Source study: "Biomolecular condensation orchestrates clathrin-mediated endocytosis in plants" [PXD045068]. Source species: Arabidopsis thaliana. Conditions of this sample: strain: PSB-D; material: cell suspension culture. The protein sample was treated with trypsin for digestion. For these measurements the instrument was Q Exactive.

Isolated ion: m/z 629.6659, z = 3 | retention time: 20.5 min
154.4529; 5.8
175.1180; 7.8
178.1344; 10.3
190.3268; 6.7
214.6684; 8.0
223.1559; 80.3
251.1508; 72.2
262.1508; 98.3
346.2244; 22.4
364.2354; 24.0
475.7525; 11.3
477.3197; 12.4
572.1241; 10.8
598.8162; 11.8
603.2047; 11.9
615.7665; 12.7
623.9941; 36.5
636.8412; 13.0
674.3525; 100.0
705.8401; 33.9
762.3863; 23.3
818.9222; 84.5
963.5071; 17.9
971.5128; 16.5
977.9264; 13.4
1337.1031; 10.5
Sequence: HIILHNNENKPVTN[Deamidated]SR [0.90]
Molecular formula: C80H131N27O26
Calculated mass: 1885.9759 Da
Explained intensity: 83%
Bonds covered: 7 of 15
Neutral mass: 1885.976 Da
Marked peaks:
y6: 674.3525
y2: 262.1508
y14^2+: 818.9222
a2: 223.1559
b2: 251.1508
precursor-NH3^3+: 623.9941
y12^2+: 705.8401
b3: 364.2354
y13^2+: 762.3863
b3-H2O: 346.2244
b8: 971.5128
b4: 477.3197
b10-NH3^2+: 598.8162
y1: 175.1180